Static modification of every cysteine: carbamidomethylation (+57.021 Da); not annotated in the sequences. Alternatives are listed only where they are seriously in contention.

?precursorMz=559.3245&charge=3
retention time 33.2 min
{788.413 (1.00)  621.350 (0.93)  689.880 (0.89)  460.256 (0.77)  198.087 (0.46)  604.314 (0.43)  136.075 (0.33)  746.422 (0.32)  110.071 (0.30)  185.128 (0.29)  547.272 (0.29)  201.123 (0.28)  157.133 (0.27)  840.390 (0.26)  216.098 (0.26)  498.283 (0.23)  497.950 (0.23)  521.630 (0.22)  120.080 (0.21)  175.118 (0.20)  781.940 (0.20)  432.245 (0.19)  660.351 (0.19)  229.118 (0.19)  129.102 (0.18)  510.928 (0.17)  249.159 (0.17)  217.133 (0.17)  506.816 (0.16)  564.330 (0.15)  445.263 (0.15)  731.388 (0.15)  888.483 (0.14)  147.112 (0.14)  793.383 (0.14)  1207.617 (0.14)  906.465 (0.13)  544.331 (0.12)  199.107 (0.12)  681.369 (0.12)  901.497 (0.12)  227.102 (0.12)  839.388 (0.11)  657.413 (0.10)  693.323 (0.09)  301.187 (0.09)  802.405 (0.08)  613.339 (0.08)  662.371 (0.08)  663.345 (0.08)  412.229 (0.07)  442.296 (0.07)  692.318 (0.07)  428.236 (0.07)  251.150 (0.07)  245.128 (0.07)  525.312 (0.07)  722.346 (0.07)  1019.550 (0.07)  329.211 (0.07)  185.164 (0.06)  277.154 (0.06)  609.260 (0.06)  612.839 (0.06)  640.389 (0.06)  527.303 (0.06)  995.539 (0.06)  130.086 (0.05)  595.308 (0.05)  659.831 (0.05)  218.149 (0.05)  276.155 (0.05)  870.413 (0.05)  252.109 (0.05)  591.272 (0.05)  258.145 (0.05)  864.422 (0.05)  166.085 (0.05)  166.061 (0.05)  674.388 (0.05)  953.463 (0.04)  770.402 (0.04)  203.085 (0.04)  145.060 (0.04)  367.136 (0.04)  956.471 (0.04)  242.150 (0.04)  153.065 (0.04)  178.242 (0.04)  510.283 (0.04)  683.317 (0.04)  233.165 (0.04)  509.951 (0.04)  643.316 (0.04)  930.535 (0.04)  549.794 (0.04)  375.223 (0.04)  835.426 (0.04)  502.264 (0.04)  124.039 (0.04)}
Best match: IAIHNDELILVGGRR (99%)
Calculated monoisotopic mass: 1674.9529 Da | Error: -0.8 ppm | Bonds covered: 12 of 14 | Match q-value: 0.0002 | Precursor neutral mass: 1674.952 Da | Specificity: one end was not made by the enzyme | Residues the ladder does not order: G12-R14
Identified fragments: 175.12 (y1+) | 445.26 (y4+) | 544.33 (y5+) | 657.41 (y6+) | 329.21 (y6++) | 442.30 (y8++) | 506.82 (y9++) | 564.33 (y10++) | 621.35 (y11++) | 689.88 (y12++) | 460.26 (y12+++) | 746.42 (y13++) | 497.95 (y13+++) | 781.94 (y14++) | 521.63 (y14+++) | 185.13 (b2+) | 793.38 (b7+) | 906.47 (b8+) | 1019.55 (b9+) | 510.28 (b9++) | 428.24 (y4-NH3+) | 527.30 (y5-NH3+) | 640.39 (y6-NH3+) | 612.84 (y11-NH3++) | 681.37 (y12-NH3++) | 157.13 (a2+) | 367.14 (internal HND) | 110.07 (imm. H) | 498.28 (y13+++ isotope) | 613.34 (y11-NH3++ isotope)

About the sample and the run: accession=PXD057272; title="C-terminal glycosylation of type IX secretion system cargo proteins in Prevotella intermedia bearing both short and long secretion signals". The sample was sourced from Prevotella intermedia ATCC 25611 = DSM 20706. Sample conditions: strain: ATCC 25611; medium: brain-heart infusion and tryptic soy broth with hemin, vitamin K and cysteine; time: 24 h growth. Cleaved with trypsin. For these measurements the instrument was Orbitrap Fusion Lumos.